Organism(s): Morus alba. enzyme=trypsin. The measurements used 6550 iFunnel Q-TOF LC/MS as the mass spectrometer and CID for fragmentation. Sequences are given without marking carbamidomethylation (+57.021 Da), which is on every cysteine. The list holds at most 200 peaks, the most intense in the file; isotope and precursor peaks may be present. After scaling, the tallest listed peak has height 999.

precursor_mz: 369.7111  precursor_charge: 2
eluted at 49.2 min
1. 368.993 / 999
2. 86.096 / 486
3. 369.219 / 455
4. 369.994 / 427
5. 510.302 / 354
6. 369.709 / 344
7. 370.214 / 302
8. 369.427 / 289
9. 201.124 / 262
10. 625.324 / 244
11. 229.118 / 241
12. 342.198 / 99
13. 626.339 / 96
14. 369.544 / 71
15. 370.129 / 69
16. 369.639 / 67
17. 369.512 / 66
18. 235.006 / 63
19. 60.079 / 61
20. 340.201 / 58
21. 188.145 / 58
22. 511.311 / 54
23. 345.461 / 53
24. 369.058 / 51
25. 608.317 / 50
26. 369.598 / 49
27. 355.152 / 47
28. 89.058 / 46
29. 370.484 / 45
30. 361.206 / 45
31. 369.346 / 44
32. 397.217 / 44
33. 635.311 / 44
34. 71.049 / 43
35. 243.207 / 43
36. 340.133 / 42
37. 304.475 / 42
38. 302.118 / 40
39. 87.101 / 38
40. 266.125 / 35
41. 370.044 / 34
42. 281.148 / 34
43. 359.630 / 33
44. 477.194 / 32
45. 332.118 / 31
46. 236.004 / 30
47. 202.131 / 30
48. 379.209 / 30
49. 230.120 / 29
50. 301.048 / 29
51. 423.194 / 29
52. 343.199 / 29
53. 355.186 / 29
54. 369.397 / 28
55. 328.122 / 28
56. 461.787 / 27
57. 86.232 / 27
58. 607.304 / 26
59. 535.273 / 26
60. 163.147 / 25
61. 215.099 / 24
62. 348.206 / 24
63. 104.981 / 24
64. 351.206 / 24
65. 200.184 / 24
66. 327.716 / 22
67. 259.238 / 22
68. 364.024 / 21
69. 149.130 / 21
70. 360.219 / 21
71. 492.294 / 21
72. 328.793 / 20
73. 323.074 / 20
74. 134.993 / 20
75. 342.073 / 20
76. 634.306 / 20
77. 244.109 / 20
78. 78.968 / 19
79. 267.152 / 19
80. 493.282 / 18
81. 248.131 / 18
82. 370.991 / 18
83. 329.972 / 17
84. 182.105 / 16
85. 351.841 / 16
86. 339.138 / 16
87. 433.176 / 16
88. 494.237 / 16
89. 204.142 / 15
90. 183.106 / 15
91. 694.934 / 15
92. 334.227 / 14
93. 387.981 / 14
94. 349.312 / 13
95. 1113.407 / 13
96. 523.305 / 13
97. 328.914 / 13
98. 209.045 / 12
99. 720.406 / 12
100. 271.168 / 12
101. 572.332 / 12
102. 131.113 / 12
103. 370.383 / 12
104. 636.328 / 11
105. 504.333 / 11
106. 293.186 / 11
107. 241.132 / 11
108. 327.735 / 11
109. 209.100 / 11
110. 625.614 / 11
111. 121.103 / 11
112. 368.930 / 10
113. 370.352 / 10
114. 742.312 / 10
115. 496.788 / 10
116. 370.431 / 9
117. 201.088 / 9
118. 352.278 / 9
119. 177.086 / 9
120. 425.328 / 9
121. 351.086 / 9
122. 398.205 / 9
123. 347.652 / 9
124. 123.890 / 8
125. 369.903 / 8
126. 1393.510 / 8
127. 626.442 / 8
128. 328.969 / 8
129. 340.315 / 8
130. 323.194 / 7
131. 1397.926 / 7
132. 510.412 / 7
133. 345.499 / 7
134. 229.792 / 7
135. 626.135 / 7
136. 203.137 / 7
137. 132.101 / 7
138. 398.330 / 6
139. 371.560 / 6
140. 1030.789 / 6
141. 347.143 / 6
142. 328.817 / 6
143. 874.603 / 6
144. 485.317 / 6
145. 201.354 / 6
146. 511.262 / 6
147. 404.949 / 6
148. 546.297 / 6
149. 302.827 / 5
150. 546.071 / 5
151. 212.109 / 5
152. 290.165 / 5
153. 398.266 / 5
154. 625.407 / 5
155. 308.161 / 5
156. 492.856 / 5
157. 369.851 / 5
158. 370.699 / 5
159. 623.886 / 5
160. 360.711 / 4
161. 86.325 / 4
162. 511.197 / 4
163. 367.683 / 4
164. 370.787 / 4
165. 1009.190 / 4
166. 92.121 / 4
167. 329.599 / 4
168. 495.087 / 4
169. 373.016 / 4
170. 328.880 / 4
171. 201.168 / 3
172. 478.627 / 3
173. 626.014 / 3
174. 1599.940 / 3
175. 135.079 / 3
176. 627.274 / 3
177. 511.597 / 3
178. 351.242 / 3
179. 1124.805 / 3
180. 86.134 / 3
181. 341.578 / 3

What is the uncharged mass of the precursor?
Taking the proton mass 1.00728 off the m/z and then multiplying by 2 gives 737.408 Da.

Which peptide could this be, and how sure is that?
LDLGHAL
Probability: 0.85

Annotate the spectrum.
86.10 immonium L/I, 510.30 y5, 369.71 precursor++, 201.12 a2, 625.32 y6, 229.12 b2, 342.20 b3, 340.20 y3, 397.22 y4, 266.13 internal-GHA, 379.21 y4-H2O, 230.12 b2 13C, 423.19 internal-DLGH, 343.20 b3 13C, 209.10 internal-HA, 203.14 y2, 132.10 y1, 360.71 precursor-H2O++

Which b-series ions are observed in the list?
b2 and b3.